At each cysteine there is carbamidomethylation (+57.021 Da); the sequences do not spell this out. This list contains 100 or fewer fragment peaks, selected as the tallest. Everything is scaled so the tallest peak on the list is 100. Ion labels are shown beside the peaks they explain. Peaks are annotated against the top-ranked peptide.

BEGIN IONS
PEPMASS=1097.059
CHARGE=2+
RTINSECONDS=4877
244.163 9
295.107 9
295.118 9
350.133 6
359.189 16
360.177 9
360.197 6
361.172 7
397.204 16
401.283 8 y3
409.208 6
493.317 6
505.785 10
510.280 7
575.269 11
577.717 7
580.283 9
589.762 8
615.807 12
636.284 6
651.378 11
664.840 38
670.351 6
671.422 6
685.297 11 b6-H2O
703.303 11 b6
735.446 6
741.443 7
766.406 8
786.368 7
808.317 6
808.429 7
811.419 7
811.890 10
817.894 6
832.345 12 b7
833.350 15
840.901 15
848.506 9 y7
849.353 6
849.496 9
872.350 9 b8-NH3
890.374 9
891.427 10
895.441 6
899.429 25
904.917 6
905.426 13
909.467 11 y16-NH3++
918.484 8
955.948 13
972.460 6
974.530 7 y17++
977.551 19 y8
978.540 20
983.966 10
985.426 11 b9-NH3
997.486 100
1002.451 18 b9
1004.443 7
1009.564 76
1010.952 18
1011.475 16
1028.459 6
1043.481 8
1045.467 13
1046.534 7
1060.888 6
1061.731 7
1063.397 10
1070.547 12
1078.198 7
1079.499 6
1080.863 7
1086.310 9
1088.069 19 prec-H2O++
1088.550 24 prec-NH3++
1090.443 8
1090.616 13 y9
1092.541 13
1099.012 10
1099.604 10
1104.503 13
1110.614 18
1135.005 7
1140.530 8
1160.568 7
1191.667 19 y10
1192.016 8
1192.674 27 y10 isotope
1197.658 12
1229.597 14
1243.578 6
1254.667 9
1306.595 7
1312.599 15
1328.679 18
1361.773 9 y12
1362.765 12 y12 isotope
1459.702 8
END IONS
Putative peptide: NMINTEEGITLENSFVLLR (confident)
Formula: C95H157N25O32S
Theoretical neutral mass: 2192.1147 Da
Intensity explained: 21%
Bond coverage: 8 of 18
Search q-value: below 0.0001
Taxon: Homo sapiens

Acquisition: The sample was prepared from Homo sapiens. Recorded for this sample: material: esophagogastric junction tissue. Cleavage enzyme: trypsin. Mass spectrometer: autoflex.